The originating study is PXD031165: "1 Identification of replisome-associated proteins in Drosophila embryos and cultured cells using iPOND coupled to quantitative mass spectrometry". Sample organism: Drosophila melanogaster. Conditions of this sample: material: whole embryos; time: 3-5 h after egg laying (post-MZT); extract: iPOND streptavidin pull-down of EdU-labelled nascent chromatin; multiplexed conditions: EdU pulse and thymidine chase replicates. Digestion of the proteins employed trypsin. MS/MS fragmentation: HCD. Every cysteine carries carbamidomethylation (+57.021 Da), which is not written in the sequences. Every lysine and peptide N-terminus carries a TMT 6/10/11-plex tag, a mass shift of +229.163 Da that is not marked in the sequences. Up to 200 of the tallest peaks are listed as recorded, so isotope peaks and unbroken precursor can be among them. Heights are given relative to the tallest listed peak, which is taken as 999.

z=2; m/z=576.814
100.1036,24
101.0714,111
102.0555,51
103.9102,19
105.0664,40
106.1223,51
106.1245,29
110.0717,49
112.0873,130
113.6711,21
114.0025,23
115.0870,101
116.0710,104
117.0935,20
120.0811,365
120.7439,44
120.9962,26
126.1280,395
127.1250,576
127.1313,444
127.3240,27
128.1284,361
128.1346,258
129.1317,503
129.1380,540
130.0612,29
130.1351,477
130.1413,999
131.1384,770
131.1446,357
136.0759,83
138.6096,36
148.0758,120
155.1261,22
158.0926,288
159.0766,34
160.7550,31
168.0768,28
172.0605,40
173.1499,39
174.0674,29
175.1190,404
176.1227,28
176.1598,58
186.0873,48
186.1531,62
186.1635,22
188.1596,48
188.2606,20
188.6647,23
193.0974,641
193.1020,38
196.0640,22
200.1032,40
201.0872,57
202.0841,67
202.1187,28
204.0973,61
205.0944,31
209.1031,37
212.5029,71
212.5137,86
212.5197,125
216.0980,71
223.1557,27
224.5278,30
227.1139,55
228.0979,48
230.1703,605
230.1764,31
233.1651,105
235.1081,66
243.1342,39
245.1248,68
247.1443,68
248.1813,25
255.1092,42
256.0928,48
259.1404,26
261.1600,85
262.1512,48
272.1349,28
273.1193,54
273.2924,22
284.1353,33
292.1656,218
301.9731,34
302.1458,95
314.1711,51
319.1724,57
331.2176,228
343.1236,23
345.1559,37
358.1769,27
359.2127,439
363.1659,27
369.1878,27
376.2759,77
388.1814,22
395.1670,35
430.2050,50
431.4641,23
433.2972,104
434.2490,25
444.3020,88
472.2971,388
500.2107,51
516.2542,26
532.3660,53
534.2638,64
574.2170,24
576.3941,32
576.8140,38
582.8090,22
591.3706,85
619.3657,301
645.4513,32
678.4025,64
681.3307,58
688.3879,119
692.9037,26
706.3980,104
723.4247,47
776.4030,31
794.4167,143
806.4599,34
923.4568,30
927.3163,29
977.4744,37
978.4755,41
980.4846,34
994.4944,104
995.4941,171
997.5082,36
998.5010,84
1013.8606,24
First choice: ELFSQGSR
Probability correct: 99%
Lower-ranked matches: n/a
Modifications: only the fixed ones
Chemical formula: C47[13C]4H82N13[15N]O16
Explained intensity: 67%
Precursor neutral mass: 1151.613 Da
Stretches of unproven order: none
Peaks accounted for:
imm(Q)	101.07
imm(E)	102.06
imm(R-NH3)	112.09
imm(F)	120.08
tag reporter	126.13
tag reporter	127.13
tag reporter	127.13
tag reporter	128.13
tag reporter	128.13
tag reporter	129.13
tag reporter	129.14
tag reporter	130.14
tag reporter	130.14
tag reporter	131.14
tag reporter	131.14
y1-NH3	158.09
y1	175.12
y1 M+1	176.12
cleaved tag	230.17
y2-NH3	245.12
SQG-H2O internal	255.11
y2	262.15
SQG internal	273.12
y3-NH3	302.15
y3	319.17
a1	331.22
FSQ-H2O internal	345.16
b1	359.21
FSQ internal	363.17
y4-NH3	430.21
a2	444.30
b2	472.30
y5-H2O	516.25
y5	534.26
prec++	576.81
a3	591.37
b3	619.37
a4	678.40
y6	681.33
b4-H2O	688.39
b4	706.40
y7-H2O	776.40
y7	794.42